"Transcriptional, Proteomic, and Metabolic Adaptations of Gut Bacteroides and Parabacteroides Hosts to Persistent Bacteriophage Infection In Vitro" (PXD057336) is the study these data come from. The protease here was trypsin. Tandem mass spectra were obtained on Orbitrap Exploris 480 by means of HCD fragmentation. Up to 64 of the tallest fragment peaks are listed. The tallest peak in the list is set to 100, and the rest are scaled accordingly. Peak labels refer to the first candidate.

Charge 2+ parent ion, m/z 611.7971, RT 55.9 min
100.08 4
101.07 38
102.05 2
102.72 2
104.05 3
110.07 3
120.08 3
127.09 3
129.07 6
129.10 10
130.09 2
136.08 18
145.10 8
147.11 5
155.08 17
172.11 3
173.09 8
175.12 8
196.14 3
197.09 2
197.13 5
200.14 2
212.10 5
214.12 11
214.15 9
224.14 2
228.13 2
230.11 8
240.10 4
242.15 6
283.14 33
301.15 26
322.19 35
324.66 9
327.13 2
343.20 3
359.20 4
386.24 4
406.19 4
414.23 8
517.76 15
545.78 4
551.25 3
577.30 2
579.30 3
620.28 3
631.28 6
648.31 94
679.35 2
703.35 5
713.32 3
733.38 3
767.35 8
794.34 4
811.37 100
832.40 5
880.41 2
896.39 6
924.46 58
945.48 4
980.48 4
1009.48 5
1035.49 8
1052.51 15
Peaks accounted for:
175.12 y1
359.20 y3
620.28 y5
767.35 y6
896.39 y7
1009.48 y8
214.12 b2
703.35 y6-CH4SO
832.40 y7-CH4SO
945.48 y8-CH4SO
197.09 b2-NH3
102.05 imm(E)
104.05 imm(M)
120.08 imm(F)
Best hit: VNLEFNM[Oxidation]PSR
How sure: fairly confident
Modifications: oxidation on M7
Molecular formula: C52H83N15O17S
Calculated mass: 1221.5812 Da
Share of listed intensity explained: 10%
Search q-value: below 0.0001
Precursor neutral mass: 1221.580 Da